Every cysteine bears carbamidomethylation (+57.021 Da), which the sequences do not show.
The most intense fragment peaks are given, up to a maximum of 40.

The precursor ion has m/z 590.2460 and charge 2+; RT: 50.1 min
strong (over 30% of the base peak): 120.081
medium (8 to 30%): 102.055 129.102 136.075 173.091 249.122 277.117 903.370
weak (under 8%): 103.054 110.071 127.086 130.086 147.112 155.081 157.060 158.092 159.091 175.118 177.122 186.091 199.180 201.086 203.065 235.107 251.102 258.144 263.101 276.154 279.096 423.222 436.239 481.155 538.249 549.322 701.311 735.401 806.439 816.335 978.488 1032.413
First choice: FESDYDFEK
Confidence: 99%
Calculated monoisotopic mass: 1178.4768 Da
Mass error: +0.6 ppm
Cleavages seen: 8 of 8
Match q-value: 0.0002
From protein: BC040823 protein, putative (bma-car-1, A0A0J9Y0W1)
Residues: 258-266
Protein's organism: Brugia malayi
Neutral mass: 1178.477 Da
Stretches of unproven order: none
Fragment annotation:
F immonium: 120.081
a(2): 249.122
Y immonium: 136.075
y(7): 903.370
b(2): 277.117
E immonium: 102.055
y(1)-H2O: 129.102
y(1)-NH3: 130.086
y(1): 147.112
y(2)-H2O: 258.144
DY internal: 279.096
y(5): 701.311
y(3): 423.222
DY-CO internal: 251.102
DF-CO internal: 235.107
SD internal: 203.065
y(8): 1032.413
y(4): 538.249
SDYD internal: 481.155
y(2): 276.154
y(6): 816.335
DF internal: 263.101

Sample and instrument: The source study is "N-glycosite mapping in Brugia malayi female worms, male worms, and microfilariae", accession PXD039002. The sample comes from Brugia malayi. Cleaved with trypsin. Acquired on Q Exactive with HCD.